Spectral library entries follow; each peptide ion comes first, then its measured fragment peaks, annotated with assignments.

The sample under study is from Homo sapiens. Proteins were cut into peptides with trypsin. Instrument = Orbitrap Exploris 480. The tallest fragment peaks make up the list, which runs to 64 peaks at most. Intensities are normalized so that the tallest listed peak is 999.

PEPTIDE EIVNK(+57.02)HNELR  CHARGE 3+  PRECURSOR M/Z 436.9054
• 110.071 | 228 <imm(H)>
• 127.087 | 55
• 129.073 | 336
• 136.076 | 73
• 141.099 | 213
• 155.080 | 106
• 158.093 | 74 <y_1-NH3>
• 169.098 | 202
• 170.104 | 131
• 173.091 | 350
• 175.119 | 390 <y_1>
• 183.111 | 86
• 185.163 | 51
• 186.124 | 187
• 196.106 | 55
• 197.127 | 771
• 201.087 | 262
• 215.139 | 768 <a_2>
• 225.123 | 93 <b_2-H2O>
• 238.119 | 39
• 242.148 | 76
• 252.110 | 28 <HN internal>
• 255.145 | 41
• 266.114 | 67
• 283.141 | 119
• 286.151 | 34
• 288.203 | 365 <y_2>
• 300.166 | 76 <NK(+57.02) internal>
• 303.178 | 139
• 308.167 | 44
• 334.677 | 223 <y_5 2+>
• 337.187 | 34
• 356.196 | 38 <y_8 3+>
• 366.712 | 65
• 396.713 | 66
• 399.236 | 38 <y_3-H2O>
• 404.726 | 39
• 409.715 | 60
• 417.242 | 148 <y_3>
• 423.715 | 47
• 425.228 | 30
• 427.235 | 350 <y_6 2+>
• 430.902 | 97 <precursor-H2O 3+>
• 432.222 | 306
• 453.233 | 128
• 461.747 | 252
• 467.231 | 139
• 475.744 | 222 <y_7-NH3 2+>
• 484.257 | 530 <y_7 2+>
• 489.740 | 133
• 502.768 | 105
• 511.281 | 173
• 514.262 | 88 <y_4-NH3>
• 516.766 | 52
• 525.279 | 130 <y_8-NH3 2+>
• 531.289 | 668 <y_4>
• 533.791 | 474 <y_8 2+>
• 543.251 | 156
• 560.278 | 355
• 590.336 | 50 <y_9 2+>
• 668.347 | 999 <y_5>
• 673.363 | 521
• 678.329 | 58
• 853.464 | 175 <y_6>
Assignment confidence: 90%

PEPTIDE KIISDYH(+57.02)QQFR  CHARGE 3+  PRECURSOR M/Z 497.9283
• 110.072 | 91 <imm(H)>
• 115.092 | 36
• 120.081 | 83 <imm(F)>
• 129.102 | 794
• 136.076 | 137 <imm(Y)>
• 141.102 | 39
• 143.111 | 36
• 147.113 | 136
• 159.102 | 36
• 167.089 | 28
• 171.109 | 93
• 173.122 | 56
• 175.117 | 156 <y_1>
• 181.089 | 35
• 197.158 | 226
• 199.145 | 259
• 201.117 | 44
• 215.106 | 112
• 225.116 | 100
• 227.125 | 90
• 234.144 | 44
• 243.098 | 86
• 247.108 | 95
• 258.109 | 85
• 275.123 | 38
• 307.144 | 44
• 341.145 | 35
• 386.697 | 70 <y_5 2+>
• 404.197 | 183
• 437.700 | 31
• 446.706 | 347
• 450.236 | 39
• 453.230 | 34
• 459.715 | 45 <y_6-NH3 2+>
• 468.227 | 734 <y_6 2+>
• 475.253 | 73
• 488.758 | 108
• 525.741 | 218 <y_7 2+>
• 552.269 | 42
• 560.246 | 106
• 565.243 | 31
• 569.257 | 999 <y_8 2+>
• 574.279 | 90
• 578.304 | 68 <y_4>
• 588.340 | 45
• 616.792 | 154 <y_9-H2O 2+>
• 625.799 | 998 <y_9 2+>
• 630.789 | 44
• 653.362 | 106
• 666.313 | 102
• 674.357 | 42
• 682.341 | 401 <y_10 2+>
• 687.334 | 31
• 703.364 | 56 <b_6-NH3>
• 752.430 | 110
• 772.386 | 72 <y_5>
• 777.342 | 40
• 795.356 | 190
• 892.404 | 80
• 935.450 | 103 <y_6>
• 1050.476 | 106 <y_7>
• 1120.488 | 54 <y_8-NH3>
• 1137.508 | 361 <y_8>
• 1147.499 | 33
Assignment confidence: 90%

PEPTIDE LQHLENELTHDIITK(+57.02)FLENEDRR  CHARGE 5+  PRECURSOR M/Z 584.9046
• 110.072 | 657 <imm(H)>
• 120.081 | 111 <imm(F)>
• 131.118 | 226
• 166.111 | 371 <y_2 2+>
• 175.119 | 119 <y_1>
• 215.136 | 90
• 223.578 | 159
• 225.122 | 111 <b_2-NH3>
• 239.116 | 103 <TH internal>
• 242.149 | 127 <b_2>
• 249.098 | 80
• 251.150 | 123 <HL internal>
• 253.092 | 63 <HD internal>
• 277.118 | 63
• 331.220 | 134 <y_2>
• 345.170 | 107 <y_5 2+>
• 379.208 | 163 <b_3>
• 409.692 | 74 <y_6 2+>
• 461.484 | 154
• 466.233 | 251 <y_7 2+>
• 486.758 | 82
• 510.278 | 65
• 533.056 | 134
• 536.661 | 440
• 539.767 | 682 <y_8 2+>
• 545.252 | 202
• 555.244 | 89
• 558.783 | 318
• 569.293 | 97
• 577.900 | 108
• 581.392 | 99
• 603.546 | 88
• 609.320 | 93
• 614.986 | 843
• 623.276 | 131
• 632.325 | 229 <y_9 2+>
• 642.668 | 76
• 648.669 | 512 <y_15 3+>
• 665.840 | 383
• 670.589 | 858
• 682.849 | 438 <y_10 2+>
• 686.366 | 150 <y_16 3+>
• 693.765 | 64
• 698.160 | 147
• 708.363 | 90
• 717.333 | 64
• 722.365 | 115 <b_12 2+>
• 729.380 | 62 <y_17 3+>
• 735.371 | 95 <b_6>
• 739.391 | 403 <y_11 2+>
• 761.717 | 72
• 767.392 | 198 <y_18 3+>
• 795.934 | 448 <y_12 2+>
• 798.396 | 65
• 804.401 | 242
• 810.405 | 238 <y_19 3+>
• 819.400 | 81
• 844.436 | 112 <y_13-H2O 2+>
• 848.100 | 174 <y_20 3+>
• 853.447 | 999 <y_13 2+>
• 864.420 | 193 <b_7>
• 921.977 | 306
• 972.500 | 263 <y_15 2+>
• 1029.042 | 75 <y_16 2+>
Assignment confidence: 90%

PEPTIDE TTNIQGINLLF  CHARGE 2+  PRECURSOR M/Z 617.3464
• 113.057 | 125
• 120.081 | 999 <imm(F)>
• 130.084 | 149
• 143.118 | 126
• 157.107 | 111
• 166.087 | 990 <y_1>
• 171.107 | 120
• 175.107 | 257 <a_2>
• 185.088 | 286
• 200.139 | 486 <NI-CO internal>
• 203.103 | 251 <b_2>
• 213.087 | 240
• 225.116 | 161
• 228.134 | 419 <NI internal>
• 244.164 | 182
• 279.170 | 438 <y_2>
• 285.156 | 366 <GIN internal>
• 297.135 | 108
• 299.145 | 334
• 315.133 | 168
• 317.146 | 463 <b_3>
• 326.171 | 389
• 331.197 | 153
• 341.217 | 224 <INL internal>
• 350.695 | 147
• 361.128 | 350
• 379.142 | 116
• 389.123 | 111
• 396.187 | 162
• 398.239 | 309 <GINL internal>
• 402.235 | 254 <a_4>
• 407.134 | 115
• 413.214 | 320 <NIQG internal>
• 430.230 | 376 <b_4>
• 445.235 | 121
• 447.235 | 109
• 465.180 | 231
• 473.239 | 216
• 483.193 | 256
• 498.299 | 134
• 509.270 | 488
• 523.213 | 119
• 526.297 | 230
• 541.224 | 343
• 558.286 | 255 <b_5>
• 580.271 | 102
• 598.283 | 271 <b_6-NH3>
• 600.363 | 152
• 615.311 | 450 <b_6>
• 639.363 | 204
• 688.352 | 181
• 693.358 | 125
• 711.368 | 283 <b_7-NH3>
• 728.395 | 357 <b_7>
• 751.334 | 248
• 753.432 | 183
• 801.436 | 126
• 807.394 | 227
• 825.410 | 510 <b_8-NH3>
• 842.436 | 565 <b_8>
• 872.470 | 130
• 920.481 | 154
• 937.501 | 241
• 955.520 | 538 <b_9>
Assignment confidence: 99%